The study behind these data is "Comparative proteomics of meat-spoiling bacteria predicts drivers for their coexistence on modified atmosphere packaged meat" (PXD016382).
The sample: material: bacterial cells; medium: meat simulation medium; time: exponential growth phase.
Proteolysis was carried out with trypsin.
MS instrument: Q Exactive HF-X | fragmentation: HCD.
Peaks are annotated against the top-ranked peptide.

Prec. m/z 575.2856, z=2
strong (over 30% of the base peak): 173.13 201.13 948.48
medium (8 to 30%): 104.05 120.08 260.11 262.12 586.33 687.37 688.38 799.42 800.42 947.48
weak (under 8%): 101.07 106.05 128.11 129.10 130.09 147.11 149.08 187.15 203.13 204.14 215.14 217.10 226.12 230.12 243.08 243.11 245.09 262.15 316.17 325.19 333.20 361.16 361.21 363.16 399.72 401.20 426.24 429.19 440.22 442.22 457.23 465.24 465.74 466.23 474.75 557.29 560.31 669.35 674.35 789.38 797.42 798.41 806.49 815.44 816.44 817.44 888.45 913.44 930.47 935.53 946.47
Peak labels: y1 (147.11), y2 (204.14), y6 (560.31), y7 (674.35), y8 (789.38), y9 (888.45), b2 (262.12), y1-H2O (129.10), y1-NH3 (130.09), b2-NH3 (245.09), a3 (333.20), Imm-F (120.08)
Peptide candidates:
1. FNVDNGGEIGK [fairly high, 90%]
Calculated mass: 1148.5462 Da | Mass error: +9.1 ppm | Share of listed intensity explained: 13% | Bonds covered: 6 of 10 | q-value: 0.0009 | Protein's organism: Carnobacterium maltaromaticum | Precursor neutral mass: 1148.557 Da
Likely co-fragmented peptide: SIMQTPQVDK/2 at m/z 573.80, with b2 (201.13), y2 (262.15), y3 (361.21), y5 (586.33), y6 (687.37), y7 (815.44), y8 (946.47)